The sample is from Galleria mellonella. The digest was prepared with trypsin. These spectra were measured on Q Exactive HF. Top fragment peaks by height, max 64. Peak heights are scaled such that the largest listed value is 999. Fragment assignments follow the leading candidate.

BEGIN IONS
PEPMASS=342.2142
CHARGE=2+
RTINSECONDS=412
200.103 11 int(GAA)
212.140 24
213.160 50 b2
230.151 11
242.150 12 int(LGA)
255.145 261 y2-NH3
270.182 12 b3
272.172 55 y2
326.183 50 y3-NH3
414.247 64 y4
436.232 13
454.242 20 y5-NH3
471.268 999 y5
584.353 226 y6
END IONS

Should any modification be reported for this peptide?
Negative.

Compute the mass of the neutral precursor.
682.414 Da, the result of (m/z minus 1.00728) times 2.

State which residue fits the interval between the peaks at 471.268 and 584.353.
With a residue mass of 113.084, leucine or isoleucine (L/I) matches the gap of 113.085.

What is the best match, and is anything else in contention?
VLGAAPR
Match probability: 99%

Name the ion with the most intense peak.
The peak at m/z 471.268 belongs to y5, i.e. the last 5 residues (GAAPR), charge 1+.

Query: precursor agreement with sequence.
Theory gives m/z 342.2136; the error is then +1.8 ppm.